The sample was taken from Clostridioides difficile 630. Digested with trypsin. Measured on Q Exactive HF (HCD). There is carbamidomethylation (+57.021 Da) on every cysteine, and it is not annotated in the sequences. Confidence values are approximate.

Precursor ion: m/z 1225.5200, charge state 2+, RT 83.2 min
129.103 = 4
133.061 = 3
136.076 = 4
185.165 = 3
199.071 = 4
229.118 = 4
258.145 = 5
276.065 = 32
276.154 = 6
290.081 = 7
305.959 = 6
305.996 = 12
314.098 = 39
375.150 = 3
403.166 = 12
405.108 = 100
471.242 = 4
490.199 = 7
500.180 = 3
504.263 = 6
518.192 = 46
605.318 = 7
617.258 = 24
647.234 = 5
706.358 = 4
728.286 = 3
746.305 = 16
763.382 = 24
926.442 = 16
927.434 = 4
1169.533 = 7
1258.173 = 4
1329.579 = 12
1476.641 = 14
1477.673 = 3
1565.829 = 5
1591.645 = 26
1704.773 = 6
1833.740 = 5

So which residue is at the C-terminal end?
The residue is lysine (K).

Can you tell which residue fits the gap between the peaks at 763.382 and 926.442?
Taking the difference yields 163.060, in agreement with tyrosine (Y), residue mass 163.063.

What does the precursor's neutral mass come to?
2449.025 Da, calculated as (m/z − 1.00728) × 2.

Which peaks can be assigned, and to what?
276.15 is y2 +EK; 504.26 is y4 +DI; 605.32 is y5 +T; 706.36 is y6 +T; 763.38 is y7 +G; 926.44 is y8 +Y; 1169.53 is y10 +NE; 1329.58 is y11 +C; 1476.64 is y12 +F; 1591.65 is y13 +D; 1704.77 is y14 +I; 276.07 is b2 +DC; 405.11 is b3 +E; 518.19 is b4 +I; 617.26 is b5 +V; 746.31 is b6 +E; 129.10 is y1-18; 258.15 is y2-18; 500.18 is b4-18; 728.29 is b6-18; 490.20 is a4; 229.12 is internal VE; 290.08 is internal CE; 375.15 is internal GTTD; 403.17 is internal CEI; 471.24 is internal EIVE; 136.08 is imm Y

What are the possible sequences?
DCEIVEIDFCNEYGTTDIEK
Posterior probability: 99%
Could also be: n/a